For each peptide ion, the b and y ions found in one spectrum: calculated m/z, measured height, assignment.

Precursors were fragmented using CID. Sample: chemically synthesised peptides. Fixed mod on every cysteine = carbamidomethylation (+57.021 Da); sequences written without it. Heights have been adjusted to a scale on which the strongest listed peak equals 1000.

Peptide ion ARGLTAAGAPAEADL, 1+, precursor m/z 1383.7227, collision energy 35
615.2985 = 40 (y6)
698.3944 = 20 (b8)
769.4315 = 30 (b9)
937.5214 = 20 (b11)
1066.5640 = 220 (b12)
1137.6011 = 30 (b13)
1156.5845 = 10 (y13)
1252.6281 = 1000 (b14)

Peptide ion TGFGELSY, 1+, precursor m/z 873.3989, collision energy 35
269.1132 = 29 (y2)
306.1448 = 44 (b3)
363.1663 = 29 (b4)
382.1973 = 44 (y3)
492.2089 = 412 (b5)
511.2399 = 29 (y4)
568.2613 = 88 (y5)
605.2930 = 1000 (b6)
692.3250 = 956 (b7)
715.3297 = 250 (y6)
772.3512 = 29 (y7)

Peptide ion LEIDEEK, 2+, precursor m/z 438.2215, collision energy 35
243.1339 = 450 (b2)
276.1554 = 50 (y2)
356.2180 = 30 (b3)
405.1980 = 20 (y3)
471.2449 = 10 (b4)
520.2249 = 110 (y4)
600.2875 = 30 (b5)
633.3090 = 1000 (y5)
762.3516 = 100 (y6)

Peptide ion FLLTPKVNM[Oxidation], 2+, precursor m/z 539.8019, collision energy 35
166.0532 = 73 (y1)
261.1598 = 585 (b2)
280.0962 = 49 (y2)
302.6598 = 49 (y5²⁺)
374.2438 = 268 (b3)
409.7257 = 73 (y7²⁺)
457.2789 = 171 (b8²⁺)
466.2677 = 49 (y8²⁺)
475.2915 = 439 (b4)
507.2596 = 780 (y4)
604.3123 = 732 (y5)
705.3600 = 537 (y6)
799.5076 = 49 (b7)
818.4440 = 1000 (y7)
913.5505 = 98 (b8)

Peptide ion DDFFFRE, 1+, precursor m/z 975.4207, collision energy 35
378.1296 = 20 (b3)
451.2299 = 10 (y3)
525.1980 = 20 (b4)
598.2984 = 60 (y4)
672.2664 = 10 (b5)
745.3668 = 1000 (y5)
828.3675 = 100 (b6)
860.3937 = 570 (y6)

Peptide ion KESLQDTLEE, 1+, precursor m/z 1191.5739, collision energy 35
458.2609 = 40 (b4)
586.3195 = 90 (b5)
701.3464 = 440 (b6)
734.3203 = 50 (y6)
802.3941 = 160 (b7)
847.4044 = 20 (y7)
915.4782 = 680 (b8)
934.4364 = 30 (y8)
1044.5208 = 1000 (b9)
1063.4790 = 30 (y9)

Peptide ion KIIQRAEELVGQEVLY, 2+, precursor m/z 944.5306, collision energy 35
484.7798 = 20 (b8²⁺)
523.2762 = 20 (y4)
541.3218 = 30 (b9²⁺)
590.8561 = 60 (b10²⁺)
639.4301 = 40 (b5)
683.3961 = 130 (b12²⁺)
708.3563 = 60 (y6)
710.4672 = 70 (b6)
747.9174 = 510 (b13²⁺)
767.3990 = 10 (y13²⁺)
797.4516 = 1000 (b14²⁺)
807.4247 = 40 (y7)
823.9410 = 20 (y14²⁺)
839.5098 = 280 (b7)
853.9936 = 940 (b15²⁺)
880.4831 = 20 (y15²⁺)
920.5088 = 40 (y8)
968.5524 = 160 (b8)
1049.5514 = 30 (y9)
1081.6365 = 240 (b9)
1180.7048 = 770 (b10)
1237.7263 = 60 (b11)
1249.6311 = 10 (y11)
1365.7849 = 90 (b12)
1405.7322 = 20 (y12)
1494.8275 = 40 (b13)
1533.7908 = 10 (y13)
1646.8748 = 30 (y14)
1759.9589 = 10 (y15)

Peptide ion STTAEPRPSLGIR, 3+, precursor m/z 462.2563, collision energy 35
173.1159 = 12 (y3²⁺)
189.0870 = 133 (b2)
290.1347 = 12 (b3)
361.1718 = 48 (b4)
399.7509 = 205 (y7²⁺)
448.2773 = 819 (y8²⁺)
490.2144 = 72 (b5)
512.7985 = 157 (y9²⁺)
548.3171 = 277 (y10²⁺)
549.2829 = 169 (b11²⁺)
587.2672 = 84 (b6)
598.8409 = 1000 (y11²⁺)
649.3647 = 24 (y12²⁺)

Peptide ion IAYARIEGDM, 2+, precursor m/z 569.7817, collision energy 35
185.1284 = 170 (b2)
265.0853 = 100 (y2)
322.1067 = 200 (y3)
348.1918 = 110 (b3)
396.1895 = 10 (y7²⁺)
409.2320 = 50 (b7²⁺)
419.2289 = 60 (b4)
437.7427 = 20 (b8²⁺)
451.1493 = 150 (y4)
477.7211 = 560 (y8²⁺)
495.2562 = 550 (b9²⁺)
513.2397 = 70 (y9²⁺)
564.2334 = 10 (y5)
575.3300 = 50 (b5)
688.4141 = 280 (b6)
720.3345 = 200 (y6)
791.3716 = 280 (y7)
817.4567 = 770 (b7)
874.4781 = 120 (b8)
954.4349 = 1000 (y8)
989.5051 = 330 (b9)
1025.4720 = 130 (y9)

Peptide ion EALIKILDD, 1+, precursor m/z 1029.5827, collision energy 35
314.1711 = 60 (b3)
427.2551 = 100 (b4)
555.3501 = 100 (b5)
603.3348 = 180 (y5)
668.4341 = 690 (b6)
716.4189 = 70 (y6)
781.5182 = 550 (b7)
829.5029 = 20 (y7)
896.5452 = 1000 (b8)
900.5400 = 50 (y8)

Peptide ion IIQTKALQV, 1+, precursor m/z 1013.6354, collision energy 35
355.2340 = 156 (b3)
456.2816 = 188 (b4)
558.3610 = 156 (y5)
584.3766 = 219 (b5)
655.4138 = 531 (b6)
659.4086 = 281 (y6)
768.4978 = 1000 (b7)
787.4672 = 94 (y7)
896.5564 = 500 (b8)